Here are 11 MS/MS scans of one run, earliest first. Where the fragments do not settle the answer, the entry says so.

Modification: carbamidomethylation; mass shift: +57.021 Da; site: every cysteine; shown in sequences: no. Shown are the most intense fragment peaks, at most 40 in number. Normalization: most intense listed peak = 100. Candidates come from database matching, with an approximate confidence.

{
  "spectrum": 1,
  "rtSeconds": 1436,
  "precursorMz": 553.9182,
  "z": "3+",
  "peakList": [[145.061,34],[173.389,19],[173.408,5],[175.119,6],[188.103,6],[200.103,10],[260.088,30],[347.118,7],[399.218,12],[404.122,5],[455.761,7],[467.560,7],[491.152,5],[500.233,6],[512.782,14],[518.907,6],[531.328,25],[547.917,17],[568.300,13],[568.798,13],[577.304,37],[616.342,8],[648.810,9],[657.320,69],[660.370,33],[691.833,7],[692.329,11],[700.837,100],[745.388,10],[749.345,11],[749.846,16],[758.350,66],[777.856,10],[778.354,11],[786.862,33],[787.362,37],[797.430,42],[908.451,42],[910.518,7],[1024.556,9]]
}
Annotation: 175.119 y1, 531.328 y5, 660.370 y6, 797.430 y7, 399.218 y7++, 910.518 y8, 455.761 y8++, 1024.556 y9, 512.782 y9++, 577.304 y10++, 657.320 y11++, 700.837 y12++, 467.560 y12+++, 758.350 y13++, 786.862 y14++, 145.061 b2, 260.088 b3, 347.118 b4, 568.300 y10-H2O++, 648.810 y11-NH3++, 691.833 y12-H2O++, 692.329 y12-NH3++, 749.345 y13-H2O++, 777.856 y14-H2O++, 778.354 y14-NH3++, 547.917 precursor-H2O+++, 404.122 CEN internal, 568.798 y10-H2O++ isotope, 749.846 y13-H2O++ isotope, 787.362 y14++ isotope
First choice: SGN[+0.9840]SCENIHEGSVIR (prob. 99%)
Formula: C65H106N22O27S
Theoretical neutral mass: 1658.7318 Da
Error: +0.6 ppm
Share of listed intensity explained: 86%
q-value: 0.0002
From protein: Uncharacterized protein (FEAC_25880, A0A0D8FQY1)
Species: Ferrimicrobium acidiphilum
Order not shown by the fragments: G11-I14

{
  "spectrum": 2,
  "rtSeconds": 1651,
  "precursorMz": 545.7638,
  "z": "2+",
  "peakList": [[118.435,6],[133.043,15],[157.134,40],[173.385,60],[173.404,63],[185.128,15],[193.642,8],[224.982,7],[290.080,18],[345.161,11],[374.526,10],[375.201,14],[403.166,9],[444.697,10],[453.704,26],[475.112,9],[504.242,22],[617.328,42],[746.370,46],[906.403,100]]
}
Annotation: 375.201 y3, 504.242 y4, 617.328 y5, 746.370 y6, 906.403 y7, 453.704 y7++, 185.128 b2, 345.161 b3, 444.697 y7-H2O++, 157.134 a2, 290.080 CE internal, 403.166 LCE internal, 133.043 imm(C(cam))
First choice: ALCELEAQ[+0.9840]R (prob. 95%)
Formula: C44H75N13O17S
Theoretical neutral mass: 1089.5125 Da
Error: +0.5 ppm
Share of listed intensity explained: 69%
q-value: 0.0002
From protein: NAD dependent epimerase/dehydratase family protein (FEAC_21240, A0A0D8FSM1)
Species: Ferrimicrobium acidiphilum
Order not shown by the fragments: A1-L2, A7-R9

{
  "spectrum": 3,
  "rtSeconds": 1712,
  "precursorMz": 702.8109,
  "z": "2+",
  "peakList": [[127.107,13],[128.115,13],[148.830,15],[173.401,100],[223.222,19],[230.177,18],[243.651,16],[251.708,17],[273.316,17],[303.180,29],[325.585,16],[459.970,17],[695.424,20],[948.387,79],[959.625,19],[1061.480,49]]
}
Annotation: 303.180 y2, 948.387 y8, 1061.480 y9
First choice: NTQLGGDDWDQR (prob. 80%); else something else (prob. 20%)

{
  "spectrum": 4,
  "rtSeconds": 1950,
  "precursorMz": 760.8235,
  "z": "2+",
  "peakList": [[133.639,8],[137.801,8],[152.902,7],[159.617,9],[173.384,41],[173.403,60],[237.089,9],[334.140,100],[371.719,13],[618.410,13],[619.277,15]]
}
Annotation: 237.089 y1, 334.140 y2, 619.277 y5
First choice: ESIQAEDEPTSPW[+31.9898] (prob. 40%); else something else (prob. 60%)

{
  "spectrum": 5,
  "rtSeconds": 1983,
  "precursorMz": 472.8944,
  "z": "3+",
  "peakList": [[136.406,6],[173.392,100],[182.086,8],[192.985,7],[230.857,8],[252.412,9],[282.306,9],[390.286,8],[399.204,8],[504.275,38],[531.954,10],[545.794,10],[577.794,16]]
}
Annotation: 399.204 y6++, 504.275 y8++, 577.794 y9++, 545.794 y9-CH4SO++
First choice: DFM[+15.9949]PIREEHAR (prob. 90%)
Formula: C60H93N19O19S
Theoretical neutral mass: 1415.6616 Da
Error: -0.1 ppm
Share of listed intensity explained: 31%
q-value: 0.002
From protein: Trehalase (FEAC_05640, A0A0D8FX71)
Species: Ferrimicrobium acidiphilum
Order not shown by the fragments: D1-F2, P4-I5, R6-R11

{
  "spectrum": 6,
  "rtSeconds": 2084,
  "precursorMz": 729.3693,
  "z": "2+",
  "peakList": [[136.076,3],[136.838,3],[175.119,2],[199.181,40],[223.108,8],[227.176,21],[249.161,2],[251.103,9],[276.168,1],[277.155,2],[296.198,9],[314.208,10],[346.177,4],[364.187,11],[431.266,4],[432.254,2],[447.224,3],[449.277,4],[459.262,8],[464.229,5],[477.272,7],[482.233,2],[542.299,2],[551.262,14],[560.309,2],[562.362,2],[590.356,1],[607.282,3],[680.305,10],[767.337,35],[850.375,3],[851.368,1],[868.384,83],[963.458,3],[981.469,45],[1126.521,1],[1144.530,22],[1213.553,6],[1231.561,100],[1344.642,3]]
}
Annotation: 175.119 y1, 276.168 y2, 464.229 y4, 551.262 y5, 680.305 y6, 767.337 y7, 868.384 y8, 981.469 y9, 1144.530 y10, 1231.561 y11, 1344.642 y12, 227.176 b2, 314.208 b3, 477.272 b4, 590.356 b5, 850.375 y8-H2O, 963.458 y9-H2O, 482.233 y9-H2O++, 1126.521 y10-H2O, 1213.553 y11-H2O, 607.282 y11-H2O++, 296.198 b3-H2O, 459.262 b4-H2O, 199.181 a2, 449.277 a4, 562.362 a5, 223.108 SY-CO internal, 249.161 YL-CO internal, 251.103 SY internal, 277.155 YL internal, 346.177 ISY-H2O internal, 364.187 ISY internal, 136.076 imm(Y)
First choice: LISYLTSQ[+0.9840]SGMTR (prob. 99%)
Formula: C62H104N16O22S
Theoretical neutral mass: 1456.7232 Da
Error: +0.6 ppm
Share of listed intensity explained: 97%
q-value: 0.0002
From protein: Multiple sugar-binding protein (msmE, A0A0D8FU92)
Species: Ferrimicrobium acidiphilum
Order not shown by the fragments: G10-M11

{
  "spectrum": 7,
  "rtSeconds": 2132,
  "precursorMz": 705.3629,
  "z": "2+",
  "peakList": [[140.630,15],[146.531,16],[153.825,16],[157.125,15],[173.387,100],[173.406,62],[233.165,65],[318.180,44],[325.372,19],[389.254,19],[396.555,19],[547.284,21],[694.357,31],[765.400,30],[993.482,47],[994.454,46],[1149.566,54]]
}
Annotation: 547.284 y6, 694.357 y7, 765.400 y8, 993.482 y10, 1149.566 y12, 318.180 b3, 233.165 a2
First choice: FLGVNNAFGSQAGK (prob. 90%)
Formula: C63H96N18O19
Theoretical neutral mass: 1408.7099 Da
Error: +0.9 ppm
Share of listed intensity explained: 47%
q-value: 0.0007
From protein: aconitate hydratase (acoA3, A0A0D8FRU2)
Species: Ferrimicrobium acidiphilum
Order not shown by the fragments: F1-L2, G9-K14

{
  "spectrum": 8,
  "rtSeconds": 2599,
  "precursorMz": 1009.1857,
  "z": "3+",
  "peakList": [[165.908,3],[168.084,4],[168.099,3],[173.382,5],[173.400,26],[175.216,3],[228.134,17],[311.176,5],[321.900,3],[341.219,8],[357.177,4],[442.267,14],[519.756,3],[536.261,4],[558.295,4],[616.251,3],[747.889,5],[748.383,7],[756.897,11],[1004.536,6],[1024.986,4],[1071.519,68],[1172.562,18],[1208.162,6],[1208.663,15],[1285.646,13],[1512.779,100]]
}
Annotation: none made
First choice: none found

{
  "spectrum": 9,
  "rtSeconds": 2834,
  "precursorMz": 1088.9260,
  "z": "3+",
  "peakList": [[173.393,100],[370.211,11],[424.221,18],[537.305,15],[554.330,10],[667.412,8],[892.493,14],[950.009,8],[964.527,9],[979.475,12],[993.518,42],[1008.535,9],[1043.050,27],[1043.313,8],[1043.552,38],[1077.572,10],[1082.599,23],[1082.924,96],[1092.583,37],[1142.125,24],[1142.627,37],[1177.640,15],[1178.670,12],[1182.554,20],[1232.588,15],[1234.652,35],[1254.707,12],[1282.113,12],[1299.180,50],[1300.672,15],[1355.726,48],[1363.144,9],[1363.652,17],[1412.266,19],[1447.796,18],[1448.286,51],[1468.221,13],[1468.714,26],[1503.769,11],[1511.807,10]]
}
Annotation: 892.493 y17++, 950.009 y18++, 993.518 y19++, 1043.050 y20++, 1092.583 y21++, 1142.125 y22++, 1177.640 y23++, 1234.652 y24++, 1299.180 y25++, 1355.726 y26++, 1412.266 y27++, 1447.796 y28++, 1511.807 y29++, 370.211 b3, 554.330 b5, 667.412 b6, 424.221 b4-NH3, 537.305 b5-NH3, 964.527 b9-NH3, 1282.113 b25-NH3++, 1082.599 precursor-H2O+++, 1082.924 precursor-NH3+++, 1043.552 y20++ isotope, 1142.627 y22++ isotope, 1448.286 y28++ isotope
First choice: QLQALLENAVVVSDENSSADSVRPGLIVALR selected as M+1 (prob. 90%)
Formula: C140H239N41O48
Theoretical neutral mass: 3262.7521 Da
Share of listed intensity explained: 70%
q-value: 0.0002
From protein: Transcription elongation factor GreA (greA, A0A0D8FW35)
Species: Ferrimicrobium acidiphilum
Order not shown by the fragments: Q1-L2, E15-R31

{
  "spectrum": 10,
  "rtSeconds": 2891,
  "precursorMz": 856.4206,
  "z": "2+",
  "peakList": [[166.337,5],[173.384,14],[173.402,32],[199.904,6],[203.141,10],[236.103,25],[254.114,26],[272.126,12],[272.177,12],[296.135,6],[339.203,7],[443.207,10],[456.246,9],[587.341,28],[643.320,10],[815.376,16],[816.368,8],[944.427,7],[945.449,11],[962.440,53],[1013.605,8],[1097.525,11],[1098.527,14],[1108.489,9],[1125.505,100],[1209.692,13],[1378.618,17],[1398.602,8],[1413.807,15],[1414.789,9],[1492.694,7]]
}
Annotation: 203.141 y2, 587.341 y6, 296.135 b3, 443.207 b4, 643.320 b6, 815.376 b8, 962.440 b9, 1125.505 b10, 944.427 b9-H2O, 1378.618 b13-H2O, 254.114 PSS-H2O internal, 272.126 PSS internal, 456.246 PSSLA internal
First choice: ASHFSIGDFYPSSLAL (prob. 90%)
Formula: C80H114N18O24
Theoretical neutral mass: 1710.8253 Da
Error: +0.8 ppm
Share of listed intensity explained: 59%
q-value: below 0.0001
From protein: Multiple sugar-binding protein (msmE, A0A0D8FU92)
Species: Ferrimicrobium acidiphilum
Order not shown by the fragments: A1-H3, S5-I6, G7-D8, P11-L14, A15-L16

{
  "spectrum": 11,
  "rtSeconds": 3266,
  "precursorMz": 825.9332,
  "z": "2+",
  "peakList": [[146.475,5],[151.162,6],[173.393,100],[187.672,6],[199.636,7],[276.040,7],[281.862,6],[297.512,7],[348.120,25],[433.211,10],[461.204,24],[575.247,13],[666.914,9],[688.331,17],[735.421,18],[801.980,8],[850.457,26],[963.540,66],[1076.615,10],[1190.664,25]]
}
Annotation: 735.421 y7, 850.457 y8, 963.540 y9, 1076.615 y10, 1190.664 y11, 348.120 b3, 461.204 b4, 575.247 b5, 688.331 b6, 433.211 a4
First choice: [+27.9949]-FGDINILDSSLLTSK (prob. 40%); else something else (prob. 60%)

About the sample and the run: The sample derives from Ferrimicrobium acidiphilum DSM 19497. Conditions of this sample: run type: fraction series; strain: DSM 19497; material: cells; fraction: basic reverse phase fraction 02. Protease for the digest: trypsin. Instrument: Orbitrap Fusion; fragmentation: HCD.